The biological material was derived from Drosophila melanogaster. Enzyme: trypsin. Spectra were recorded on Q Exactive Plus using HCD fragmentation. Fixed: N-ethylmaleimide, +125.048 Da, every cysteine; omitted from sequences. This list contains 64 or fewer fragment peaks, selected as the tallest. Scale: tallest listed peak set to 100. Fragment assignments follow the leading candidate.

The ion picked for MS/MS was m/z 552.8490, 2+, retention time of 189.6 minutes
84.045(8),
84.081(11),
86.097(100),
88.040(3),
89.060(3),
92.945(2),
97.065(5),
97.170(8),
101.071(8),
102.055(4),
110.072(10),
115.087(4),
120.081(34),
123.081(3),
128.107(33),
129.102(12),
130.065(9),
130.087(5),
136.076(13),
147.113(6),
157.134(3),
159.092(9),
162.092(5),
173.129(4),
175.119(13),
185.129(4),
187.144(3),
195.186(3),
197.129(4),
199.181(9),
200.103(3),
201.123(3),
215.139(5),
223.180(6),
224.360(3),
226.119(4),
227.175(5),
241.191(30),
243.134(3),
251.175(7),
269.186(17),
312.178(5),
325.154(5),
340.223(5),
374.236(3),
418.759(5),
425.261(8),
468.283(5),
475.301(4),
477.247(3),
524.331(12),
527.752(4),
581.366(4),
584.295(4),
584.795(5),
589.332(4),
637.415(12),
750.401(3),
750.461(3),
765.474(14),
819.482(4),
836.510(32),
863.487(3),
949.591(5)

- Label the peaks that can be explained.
  175.12: y1, 312.18: y2, 425.26: y3, 524.33: y4, 637.42: y5, 765.47: y6, 836.51: y7, 418.76: y7^2, 949.59: y8, 475.30: y8^2, 269.19: b2, 340.22: b3, 468.28: b4, 581.37: b5, 819.48: y7-17, 251.18: b2-18, 128.11: a1, 241.19: a2, 157.13: internal LA-28, 185.13: internal LA, 200.10: internal AQ, 84.05: Q-17 immonium, 86.10: L/I immonium, 101.07: Q immonium, 110.07: H immonium

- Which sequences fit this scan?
  [+42.0106]-LLAQLVLHR - probable, 85%

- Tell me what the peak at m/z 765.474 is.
  The peak at m/z 765.474 comes from y6, that is, the last 6 residues (QLVLHR), charge 1+.

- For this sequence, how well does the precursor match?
  The m/z should be 552.8480 in theory, so the error is +1.7 ppm.

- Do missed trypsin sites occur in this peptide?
  Zero missed sites.

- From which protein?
  LP02352p (Dmel\CG18596, Q9VD22), residues 840 to 848.